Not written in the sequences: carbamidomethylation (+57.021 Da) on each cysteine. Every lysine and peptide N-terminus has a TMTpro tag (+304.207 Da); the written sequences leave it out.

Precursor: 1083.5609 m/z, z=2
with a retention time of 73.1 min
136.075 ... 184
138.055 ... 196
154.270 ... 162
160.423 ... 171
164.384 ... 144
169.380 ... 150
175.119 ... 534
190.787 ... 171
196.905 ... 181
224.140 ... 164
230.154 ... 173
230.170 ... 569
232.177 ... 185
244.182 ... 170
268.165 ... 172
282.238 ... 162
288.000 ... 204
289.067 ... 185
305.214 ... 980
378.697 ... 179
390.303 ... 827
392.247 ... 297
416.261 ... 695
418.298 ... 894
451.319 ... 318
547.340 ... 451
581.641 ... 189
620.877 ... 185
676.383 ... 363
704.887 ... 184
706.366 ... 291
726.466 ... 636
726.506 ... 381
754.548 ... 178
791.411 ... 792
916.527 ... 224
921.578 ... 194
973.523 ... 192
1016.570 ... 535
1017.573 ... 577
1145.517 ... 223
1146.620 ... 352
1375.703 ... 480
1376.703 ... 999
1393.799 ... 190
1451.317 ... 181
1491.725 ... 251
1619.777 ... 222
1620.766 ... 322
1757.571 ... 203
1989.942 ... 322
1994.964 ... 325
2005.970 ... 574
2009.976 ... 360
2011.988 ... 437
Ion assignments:
175.119 → y1
305.214 → cleaved tag
390.303 → a1
416.261 → y3
418.298 → b1
547.340 → b2
676.383 → b3
791.411 → b4
1016.570 → y9
1017.573 → y9 M+1
1375.703 → y12
1619.777 → y14
Putative IDs:
* LEEDTEETSGLLEQLR - high
Error: +2.2 ppm; Share of listed intensity explained: 39%; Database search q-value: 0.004; Protein: Golgin A3 (Golga3, D3ZLD5); Observed mass: 2165.107 Da

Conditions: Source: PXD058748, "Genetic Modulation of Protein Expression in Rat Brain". Species: Rattus norvegicus. Experimental condition: material: whole brain. Cleavage enzyme: trypsin. Fragmentation was carried out by HCD, with Orbitrap Fusion as the instrument.